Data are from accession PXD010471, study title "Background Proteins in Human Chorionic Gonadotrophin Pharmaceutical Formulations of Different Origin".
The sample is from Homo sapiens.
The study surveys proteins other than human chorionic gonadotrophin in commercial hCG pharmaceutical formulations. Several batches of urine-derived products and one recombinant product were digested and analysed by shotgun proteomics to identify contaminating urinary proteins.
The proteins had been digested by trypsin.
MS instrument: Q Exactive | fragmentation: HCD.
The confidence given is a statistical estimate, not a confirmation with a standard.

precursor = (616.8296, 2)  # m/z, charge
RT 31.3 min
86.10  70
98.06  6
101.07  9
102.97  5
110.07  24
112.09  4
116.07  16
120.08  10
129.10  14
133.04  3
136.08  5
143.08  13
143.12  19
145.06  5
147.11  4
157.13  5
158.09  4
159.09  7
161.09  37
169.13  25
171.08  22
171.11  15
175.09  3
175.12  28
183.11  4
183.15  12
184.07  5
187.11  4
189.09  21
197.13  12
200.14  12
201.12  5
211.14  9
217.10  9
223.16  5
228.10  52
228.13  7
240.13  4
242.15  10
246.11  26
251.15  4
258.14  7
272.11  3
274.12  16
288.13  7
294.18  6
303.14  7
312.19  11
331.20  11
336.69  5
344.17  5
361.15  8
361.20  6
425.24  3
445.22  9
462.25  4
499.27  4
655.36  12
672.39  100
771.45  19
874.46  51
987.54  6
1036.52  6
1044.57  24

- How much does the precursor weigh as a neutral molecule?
  Subtract 1.00728 from the m/z and multiply the result by 2: 1231.645 Da.

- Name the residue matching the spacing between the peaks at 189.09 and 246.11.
  Observed difference: 57.02. Matching residue: glycine (G). Residue mass: 57.02.

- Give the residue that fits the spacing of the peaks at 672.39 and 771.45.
  Measured gap 99.06 versus residue mass 99.07: a match to valine (V).

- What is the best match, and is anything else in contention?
  TSGLCVPLTWR
P(correct): 0.99
Alternatives: none found

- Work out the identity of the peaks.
  m/z 86.10: imm(L/I)
m/z 112.09: imm(R-NH3)
m/z 143.12: internal GL-CO
m/z 145.06: internal SG
m/z 158.09: y1-NH3
m/z 159.09: imm(W)
m/z 161.09: a2
m/z 169.13: internal VP-CO
m/z 171.08: b2-H2O
m/z 171.11: internal GL
m/z 175.12: y1
m/z 183.15: internal PL-CO
m/z 189.09: b2
m/z 197.13: internal VP
m/z 211.14: internal PL
m/z 217.10: internal LC
m/z 228.10: b3-H2O
m/z 240.13: internal SGL-H2O
m/z 246.11: b3
m/z 258.14: internal SGL
m/z 274.12: internal GLC
m/z 288.13: internal TW
m/z 294.18: internal PLT-H2O
m/z 312.19: internal PLT
m/z 336.69: y5²⁺
m/z 344.17: y2-NH3
m/z 361.15: internal SGLC
m/z 361.20: y2
m/z 445.22: y3-NH3
m/z 655.36: y5-NH3
m/z 672.39: y5
m/z 771.45: y6
m/z 874.46: y7
m/z 987.54: y8
m/z 1044.57: y9

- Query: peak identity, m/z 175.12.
  Identity of m/z 175.12: y1 - the last residue (R), charge 1+.

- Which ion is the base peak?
  The peak at m/z 672.39 comes from y5, that is, the last 5 residues (PLTWR), charge 1+.